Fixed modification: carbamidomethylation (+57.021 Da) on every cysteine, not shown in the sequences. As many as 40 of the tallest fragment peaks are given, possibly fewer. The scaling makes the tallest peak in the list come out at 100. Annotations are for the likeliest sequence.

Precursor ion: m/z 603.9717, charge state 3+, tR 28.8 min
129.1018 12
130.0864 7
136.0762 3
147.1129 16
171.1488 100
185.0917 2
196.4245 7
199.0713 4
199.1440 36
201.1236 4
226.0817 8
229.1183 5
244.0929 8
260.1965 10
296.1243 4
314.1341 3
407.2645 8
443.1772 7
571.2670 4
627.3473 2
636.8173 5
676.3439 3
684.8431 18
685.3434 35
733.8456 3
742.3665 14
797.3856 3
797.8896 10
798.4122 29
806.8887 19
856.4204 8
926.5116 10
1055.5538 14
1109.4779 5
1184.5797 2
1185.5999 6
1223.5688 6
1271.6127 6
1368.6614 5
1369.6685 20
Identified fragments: 129.1018 y1-H2O, 130.0864 y1-NH3, 136.0762 imm. Y, 147.1129 y1, 171.1488 a2, 185.0917 internal-PS, 199.1440 b2, 201.1236 internal-VE-CO, 226.0817 internal-EN-H2O, 229.1183 internal-VE, 244.0929 internal-EN, 260.1965 y2, 296.1243 internal-PSE-H2O, 314.1341 internal-PSE, 407.2645 y3, 443.1772 internal-PSEE, 571.2670 internal-PSEEK, 627.3473 y5, 684.8431 y12++, 797.3856 y14-H2O++, 798.4122 y7, 926.5116 y8, 1055.5538 y9, 1184.5797 y10, 1223.5688 b12-NH3, 1271.6127 y11, 1368.6614 y12
Ranked matches:
* VVENPSEEKGNGYFIK 99%
Modified residues: none | Chemical formula: C81H124N20O27 | Mass error: -0.7 ppm | Backbone bonds with an ion: 11 of 15 | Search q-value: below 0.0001 | Organism: Sordaria macrospora | Residues the ladder does not order: E3-N4, G10-N11, G12-Y13

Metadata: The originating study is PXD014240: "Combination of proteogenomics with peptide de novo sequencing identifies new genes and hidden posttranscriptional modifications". Organism: Sordaria macrospora. Protein digestion was performed with trypsin.